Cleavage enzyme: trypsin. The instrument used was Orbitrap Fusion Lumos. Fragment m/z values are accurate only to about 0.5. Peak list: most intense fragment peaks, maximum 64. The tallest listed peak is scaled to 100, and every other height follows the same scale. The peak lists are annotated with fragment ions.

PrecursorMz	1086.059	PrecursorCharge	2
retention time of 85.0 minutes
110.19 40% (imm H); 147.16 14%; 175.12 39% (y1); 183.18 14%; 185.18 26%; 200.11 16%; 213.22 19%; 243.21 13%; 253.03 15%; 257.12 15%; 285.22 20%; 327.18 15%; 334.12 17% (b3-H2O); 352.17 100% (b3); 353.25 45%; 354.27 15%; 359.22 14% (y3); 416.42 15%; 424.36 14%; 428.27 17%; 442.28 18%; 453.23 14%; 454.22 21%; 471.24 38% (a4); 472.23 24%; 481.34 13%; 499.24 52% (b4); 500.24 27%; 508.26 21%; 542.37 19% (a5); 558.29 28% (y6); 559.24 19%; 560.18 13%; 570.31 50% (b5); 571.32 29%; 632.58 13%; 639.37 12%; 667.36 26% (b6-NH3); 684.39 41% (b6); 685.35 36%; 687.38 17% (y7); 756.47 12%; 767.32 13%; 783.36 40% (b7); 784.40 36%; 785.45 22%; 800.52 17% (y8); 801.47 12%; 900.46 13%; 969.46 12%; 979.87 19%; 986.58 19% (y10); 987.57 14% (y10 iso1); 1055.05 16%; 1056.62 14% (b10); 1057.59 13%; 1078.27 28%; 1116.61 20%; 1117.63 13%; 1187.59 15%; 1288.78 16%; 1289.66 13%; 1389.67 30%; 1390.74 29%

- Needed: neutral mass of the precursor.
  It comes to 2170.103 Da, via (m/z − 1.00728) × 2.

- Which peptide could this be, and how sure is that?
  VDHFANVTTAESVLEAAGAIR
Confidence: high
Also possible: none found